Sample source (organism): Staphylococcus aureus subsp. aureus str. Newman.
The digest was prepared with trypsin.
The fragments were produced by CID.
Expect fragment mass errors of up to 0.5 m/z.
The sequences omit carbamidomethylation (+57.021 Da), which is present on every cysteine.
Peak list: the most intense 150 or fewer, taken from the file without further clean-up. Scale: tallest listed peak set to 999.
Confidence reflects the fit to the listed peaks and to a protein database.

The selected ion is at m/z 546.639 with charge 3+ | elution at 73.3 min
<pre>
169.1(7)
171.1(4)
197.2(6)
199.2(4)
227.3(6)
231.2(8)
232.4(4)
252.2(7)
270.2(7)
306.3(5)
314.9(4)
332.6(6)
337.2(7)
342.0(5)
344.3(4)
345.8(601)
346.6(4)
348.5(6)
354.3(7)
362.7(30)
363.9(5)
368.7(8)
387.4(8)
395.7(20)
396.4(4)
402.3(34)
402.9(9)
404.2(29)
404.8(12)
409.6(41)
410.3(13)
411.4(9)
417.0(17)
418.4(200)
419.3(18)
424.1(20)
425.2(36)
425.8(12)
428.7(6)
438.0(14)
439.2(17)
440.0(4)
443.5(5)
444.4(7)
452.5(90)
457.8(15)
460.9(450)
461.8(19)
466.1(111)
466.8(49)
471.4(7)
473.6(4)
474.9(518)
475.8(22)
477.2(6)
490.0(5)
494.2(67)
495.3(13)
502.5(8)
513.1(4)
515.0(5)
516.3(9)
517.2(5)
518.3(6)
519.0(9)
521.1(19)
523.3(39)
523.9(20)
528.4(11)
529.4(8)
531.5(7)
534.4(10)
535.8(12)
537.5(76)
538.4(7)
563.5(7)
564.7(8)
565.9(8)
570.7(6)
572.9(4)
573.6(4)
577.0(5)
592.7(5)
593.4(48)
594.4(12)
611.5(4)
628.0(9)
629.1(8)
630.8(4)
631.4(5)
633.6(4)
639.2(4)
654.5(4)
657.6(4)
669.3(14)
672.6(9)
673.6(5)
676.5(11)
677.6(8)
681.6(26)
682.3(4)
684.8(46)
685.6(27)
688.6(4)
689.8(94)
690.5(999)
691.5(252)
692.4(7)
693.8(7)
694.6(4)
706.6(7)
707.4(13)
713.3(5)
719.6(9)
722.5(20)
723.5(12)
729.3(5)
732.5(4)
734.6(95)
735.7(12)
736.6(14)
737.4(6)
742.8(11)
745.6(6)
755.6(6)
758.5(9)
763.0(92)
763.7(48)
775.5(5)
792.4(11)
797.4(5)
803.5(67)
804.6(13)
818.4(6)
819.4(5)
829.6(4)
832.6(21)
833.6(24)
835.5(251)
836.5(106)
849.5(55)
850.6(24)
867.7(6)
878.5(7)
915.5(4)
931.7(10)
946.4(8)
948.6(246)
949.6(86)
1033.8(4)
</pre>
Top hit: LGVNHWQIPVNQPK(+8)
Conf.: 99%
Matched intensity: 63%
Order not shown by the fragments: V3-Q7, N11-K14
Interpreted peaks: [(690.5, "y6"), (345.8, "y6^2"), (474.9, "b8^2"), (691.5, "y6 iso1"), (835.5, "b7"), (948.6, "b8"), (418.4, "b7^2"), (836.5, "b7 iso1"), (734.6, "y12^2"), (763.0, "y13^2"), (949.6, "b8 iso1"), (494.2, "y4"), (803.5, "y7"), (593.4, "y5"), (523.3, "b9^2"), (402.3, "y7^2"), (495.3, "y4 iso1"), (804.6, "y7 iso1"), (594.4, "y5 iso1")]